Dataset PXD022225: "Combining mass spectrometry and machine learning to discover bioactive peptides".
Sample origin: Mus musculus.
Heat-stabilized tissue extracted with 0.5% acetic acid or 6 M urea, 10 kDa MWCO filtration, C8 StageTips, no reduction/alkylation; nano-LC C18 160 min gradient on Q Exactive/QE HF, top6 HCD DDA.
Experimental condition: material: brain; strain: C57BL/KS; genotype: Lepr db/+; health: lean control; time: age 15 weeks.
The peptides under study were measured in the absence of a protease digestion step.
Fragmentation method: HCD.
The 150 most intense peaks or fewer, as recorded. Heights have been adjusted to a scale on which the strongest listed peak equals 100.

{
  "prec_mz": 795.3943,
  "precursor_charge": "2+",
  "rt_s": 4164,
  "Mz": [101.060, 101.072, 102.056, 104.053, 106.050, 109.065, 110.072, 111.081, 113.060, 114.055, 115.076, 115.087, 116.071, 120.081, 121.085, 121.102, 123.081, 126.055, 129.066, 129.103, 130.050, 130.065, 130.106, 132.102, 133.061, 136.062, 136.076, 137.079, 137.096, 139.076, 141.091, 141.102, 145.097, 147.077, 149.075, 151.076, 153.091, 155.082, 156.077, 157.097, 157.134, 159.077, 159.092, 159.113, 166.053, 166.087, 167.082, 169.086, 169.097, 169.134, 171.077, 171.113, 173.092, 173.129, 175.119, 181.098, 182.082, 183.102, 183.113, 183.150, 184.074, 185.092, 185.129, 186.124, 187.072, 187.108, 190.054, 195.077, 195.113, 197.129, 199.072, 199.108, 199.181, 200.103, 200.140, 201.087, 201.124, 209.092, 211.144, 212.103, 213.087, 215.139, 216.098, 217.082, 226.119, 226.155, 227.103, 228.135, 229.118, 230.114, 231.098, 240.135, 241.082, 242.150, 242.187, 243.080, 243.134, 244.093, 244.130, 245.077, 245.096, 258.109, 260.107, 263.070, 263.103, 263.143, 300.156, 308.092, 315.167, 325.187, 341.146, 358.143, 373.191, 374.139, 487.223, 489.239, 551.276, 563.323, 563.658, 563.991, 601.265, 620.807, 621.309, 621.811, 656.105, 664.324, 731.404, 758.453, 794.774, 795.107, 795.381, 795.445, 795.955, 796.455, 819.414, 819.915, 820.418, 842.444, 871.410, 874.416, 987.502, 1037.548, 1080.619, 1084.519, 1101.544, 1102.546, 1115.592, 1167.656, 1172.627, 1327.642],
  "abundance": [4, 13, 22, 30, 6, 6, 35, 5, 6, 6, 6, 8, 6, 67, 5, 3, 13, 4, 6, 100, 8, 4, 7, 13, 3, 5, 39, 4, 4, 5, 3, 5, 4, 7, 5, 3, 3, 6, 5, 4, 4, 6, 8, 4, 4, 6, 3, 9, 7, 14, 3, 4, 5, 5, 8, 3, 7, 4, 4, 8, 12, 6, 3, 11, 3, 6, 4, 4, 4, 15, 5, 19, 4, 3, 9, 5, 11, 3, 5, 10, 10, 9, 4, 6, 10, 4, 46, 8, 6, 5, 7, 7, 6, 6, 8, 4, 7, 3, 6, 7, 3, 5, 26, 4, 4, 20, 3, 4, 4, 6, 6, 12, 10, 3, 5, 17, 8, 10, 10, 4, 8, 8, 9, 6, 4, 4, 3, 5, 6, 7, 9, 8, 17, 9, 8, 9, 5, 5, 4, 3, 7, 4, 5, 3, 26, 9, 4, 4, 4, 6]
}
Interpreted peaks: 104.053 Imm-M, 1101.544 b9, 260.107 b2, 102.056 Imm-E, 263.143 y2, 489.239 y4, 132.102 y1, 101.072 Imm-Q, 373.191 b3, 1102.546 b9 iso1, 551.276 b9++, 987.502 b8, 1327.642 b11, 243.080 b2-NH3, 1037.548 b9-CH4SO, 664.324 b11++, 874.416 b7, 1084.519 b9-NH3
Top hit: MQLKPM(ox)EINPEML (prob. 0.99)
PTMs: oxidation on M6; Formula: C68H116N16O21S3; Theoretical neutral mass: 1588.7663 Da; Mass error: +4.9 ppm; Matched intensity: 18%; Bonds covered: 7 of 12; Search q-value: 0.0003; Source protein: Ubiquitin carboxyl-terminal hydrolase isozyme L1 (Uchl1, Q9R0P9); Protein positions: 1-13; Organism: Mus musculus; Neutral mass: 1588.774 Da; Residues whose order the peaks leave open: M1-Q2, K4-E7, P10-E11